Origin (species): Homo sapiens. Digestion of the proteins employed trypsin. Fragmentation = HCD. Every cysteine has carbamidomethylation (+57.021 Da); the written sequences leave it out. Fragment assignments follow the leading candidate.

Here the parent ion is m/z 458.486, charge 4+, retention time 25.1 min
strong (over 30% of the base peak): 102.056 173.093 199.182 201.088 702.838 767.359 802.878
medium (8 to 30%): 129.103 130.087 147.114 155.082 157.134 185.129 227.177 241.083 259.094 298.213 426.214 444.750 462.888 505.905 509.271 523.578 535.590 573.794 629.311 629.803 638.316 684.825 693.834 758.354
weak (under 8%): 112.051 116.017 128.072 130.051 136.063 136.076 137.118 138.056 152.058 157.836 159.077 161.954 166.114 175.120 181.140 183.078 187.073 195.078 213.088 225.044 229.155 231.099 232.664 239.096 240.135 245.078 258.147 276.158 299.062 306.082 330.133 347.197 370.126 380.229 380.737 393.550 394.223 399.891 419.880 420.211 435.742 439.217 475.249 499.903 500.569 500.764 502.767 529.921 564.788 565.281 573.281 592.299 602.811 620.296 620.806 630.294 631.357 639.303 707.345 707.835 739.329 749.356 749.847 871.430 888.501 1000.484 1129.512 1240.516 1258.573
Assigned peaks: 147.114 y1 +K, 276.158 y2 +E, 347.197 y3 +A, 475.249 y4 +Q, 631.357 y5 +R, 380.229 y6²⁺ +K, 888.501 y7 +E, 444.750 y7²⁺, 509.271 y8²⁺ +E, 573.794 y9²⁺ +E, 638.316 y10²⁺ +E, 702.838 y11²⁺ +E, 767.359 y12²⁺ +E, 802.878 y13²⁺ +A, 535.590 y13³⁺, 573.281 y14³⁺ +L, 227.177 b2 +LL, 298.213 b3 +A, 129.103 y1-H2O, 130.087 y1-NH3, 258.147 y2-H2O, 435.742 y7-H2O²⁺, 500.764 y8-NH3²⁺, 564.788 y9-H2O²⁺, 565.281 y9-NH3²⁺, 629.311 y10-H2O²⁺, 629.803 y10-NH3²⁺, 693.834 y11-H2O²⁺, 758.354 y12-H2O²⁺, 199.182 a2, 157.134 internal-LA-CO, 173.093 internal-AE-CO, 183.078 internal-AE-H2O, 185.129 internal-LA, 201.088 internal-AE, 231.099 internal-EE-CO, 241.083 internal-EE-H2O, 259.094 internal-EE, 330.133 internal-AEE, 102.056 imm. E
ID: LLAEEEEEEKRQAEK
How sure: almost certain
Chemical formula: C76H127N21O31
Backbone bonds with an ion: 14 of 14
Taxon: Homo sapiens
Measured neutral mass: 1829.915 Da